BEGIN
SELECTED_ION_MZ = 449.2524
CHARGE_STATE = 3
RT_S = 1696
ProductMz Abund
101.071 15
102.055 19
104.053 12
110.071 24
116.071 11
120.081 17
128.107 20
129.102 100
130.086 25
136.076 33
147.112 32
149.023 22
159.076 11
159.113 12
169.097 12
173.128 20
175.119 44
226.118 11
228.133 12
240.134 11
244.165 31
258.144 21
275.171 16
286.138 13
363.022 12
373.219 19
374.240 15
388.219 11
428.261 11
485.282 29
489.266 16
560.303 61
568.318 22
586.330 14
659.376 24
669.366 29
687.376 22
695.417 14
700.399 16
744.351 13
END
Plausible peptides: {"RLSAGTTVADVQK": 0.99}
Mods: none
Share of listed intensity explained: 53%
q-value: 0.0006
Protein match: Pleckstrin homology-like domain family B member 2 (Phldb2, Q8K1N2)
Organism: Mus musculus
Fragment assignments: {"y1-H2O": 129.102, "y5": 560.303, "y1": 147.112, "b7-H2O": 669.366, "b5": 485.282, "y1-NH3": 130.086, "y6": 659.376, "b7": 687.376, "b6-H2O": 568.318, "y2-NH3": 258.144, "y4": 489.266, "y2": 275.171, "Q immonium": 101.071, "y3": 374.240, "b6": 586.330, "VAD internal": 286.138, "b4": 428.261}

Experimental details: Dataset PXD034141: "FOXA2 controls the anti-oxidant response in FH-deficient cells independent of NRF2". The sample originates from Mus musculus. The digestion used trypsin. Tandem mass spectra were obtained on Q Exactive HF by means of HCD fragmentation.